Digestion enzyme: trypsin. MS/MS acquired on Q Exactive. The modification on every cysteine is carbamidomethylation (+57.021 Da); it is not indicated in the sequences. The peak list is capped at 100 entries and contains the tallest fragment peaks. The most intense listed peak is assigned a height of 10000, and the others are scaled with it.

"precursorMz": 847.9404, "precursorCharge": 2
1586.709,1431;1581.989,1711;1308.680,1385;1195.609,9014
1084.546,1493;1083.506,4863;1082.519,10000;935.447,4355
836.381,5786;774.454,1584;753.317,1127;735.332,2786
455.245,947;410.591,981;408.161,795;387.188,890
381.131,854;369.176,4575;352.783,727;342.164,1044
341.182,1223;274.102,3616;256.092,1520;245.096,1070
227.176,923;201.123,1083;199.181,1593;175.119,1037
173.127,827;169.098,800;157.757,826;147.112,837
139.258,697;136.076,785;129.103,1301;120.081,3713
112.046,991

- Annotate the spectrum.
  175.119 y1, 735.332 y8, 836.381 y9, 935.447 y10, 1082.519 y11, 1195.609 y12, 1308.680 y13, 274.102 b3, 387.188 b4, 256.092 b3-H2O, 369.176 b4-H2O, 173.127 internal SL-CO, 199.181 internal LL-CO, 201.123 internal SL, 227.176 internal LL, 120.081 imm(F)

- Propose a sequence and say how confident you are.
  EGSLLLFVTGNGTSGSR
Reliability: 0.99

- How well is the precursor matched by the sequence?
  Theoretical m/z 847.9390; mass error +1.6 ppm.